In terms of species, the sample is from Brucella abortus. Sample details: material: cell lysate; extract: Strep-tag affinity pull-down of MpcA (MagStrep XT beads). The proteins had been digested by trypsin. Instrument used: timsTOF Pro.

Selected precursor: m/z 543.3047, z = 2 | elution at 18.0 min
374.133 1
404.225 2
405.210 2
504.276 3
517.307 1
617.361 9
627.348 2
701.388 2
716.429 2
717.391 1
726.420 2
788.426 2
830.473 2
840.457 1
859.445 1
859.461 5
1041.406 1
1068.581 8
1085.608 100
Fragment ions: {"y7": 701.388, "b5": 627.348, "b6": 726.420, "b8": 840.457, "precursor": 1085.608}
Best hit: RVELEVGGAR (good)
Chemical formula: C45H80N16O15 | Calculated monoisotopic mass: 1084.5989 Da | Matched intensity: 72% | Bonds covered: 4 of 9 | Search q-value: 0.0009 | Protein's organism: Brucella abortus | Order not fixed by the main ion series: R1-E3, L4-E5, A9-R10